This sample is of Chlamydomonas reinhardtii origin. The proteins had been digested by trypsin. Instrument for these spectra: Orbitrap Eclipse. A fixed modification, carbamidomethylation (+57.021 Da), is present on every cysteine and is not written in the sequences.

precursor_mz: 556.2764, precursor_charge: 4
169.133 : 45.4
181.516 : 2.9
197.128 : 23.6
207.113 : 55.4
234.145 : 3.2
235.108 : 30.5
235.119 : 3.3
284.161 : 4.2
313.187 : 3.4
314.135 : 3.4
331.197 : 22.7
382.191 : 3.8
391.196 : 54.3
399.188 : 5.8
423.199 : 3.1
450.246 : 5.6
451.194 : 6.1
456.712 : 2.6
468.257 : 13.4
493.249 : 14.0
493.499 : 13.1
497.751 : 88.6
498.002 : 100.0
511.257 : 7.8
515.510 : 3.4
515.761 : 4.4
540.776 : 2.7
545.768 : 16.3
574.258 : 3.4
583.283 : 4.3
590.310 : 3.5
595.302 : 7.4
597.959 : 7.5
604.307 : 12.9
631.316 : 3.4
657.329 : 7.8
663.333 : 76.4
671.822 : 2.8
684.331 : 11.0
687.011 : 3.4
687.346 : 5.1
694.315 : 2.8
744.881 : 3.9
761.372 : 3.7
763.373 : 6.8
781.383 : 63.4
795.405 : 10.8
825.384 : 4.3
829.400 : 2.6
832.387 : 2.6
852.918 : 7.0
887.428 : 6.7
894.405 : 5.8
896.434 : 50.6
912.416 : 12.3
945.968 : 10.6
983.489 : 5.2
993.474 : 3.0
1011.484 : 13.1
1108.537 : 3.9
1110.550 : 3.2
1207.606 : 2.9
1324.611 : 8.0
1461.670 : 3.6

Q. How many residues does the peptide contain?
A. The peptide is 21 residues long.

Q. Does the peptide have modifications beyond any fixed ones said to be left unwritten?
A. No, none.

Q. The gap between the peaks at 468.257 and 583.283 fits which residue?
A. Taking the difference yields 115.026, in agreement with aspartate (D), residue mass 115.027.

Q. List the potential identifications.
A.
  YAPVSDTNRPPGSVPTDHPSK (confidence 0.99)

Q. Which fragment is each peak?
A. int(PV-28) at 169.13, int(PV) at 197.13, a2 at 207.11, y2 at 234.15, b2 at 235.11, int(HP) at 235.12, int(PVS) at 284.16, y3-18 at 313.19, int(PTD) at 314.14, y3 at 331.20, y7-18(2+) at 382.19, y7(2+) at 391.20, int(PVSD) at 399.19, y4-18 at 450.25, int(PTDH) at 451.19, y4 at 468.26, y19(4+) at 497.75, y19(4+) M+1 at 498.00, y20(4+) at 515.51, y20(4+) M+1 at 515.76, y5 at 583.28, y17(3+) at 597.96, y19(3+) at 663.33, b13(2+) at 671.82, y6 at 684.33, y20(3+) at 687.01, y20(3+) M+1 at 687.35, y14(2+) at 744.88, b15-17(2+) at 761.37, y7-18 at 763.37, y7 at 781.38, y15(2+) at 795.41, y16(2+) at 852.92, y17-18(2+) at 887.43, y17(2+) at 896.43, y18(2+) at 945.97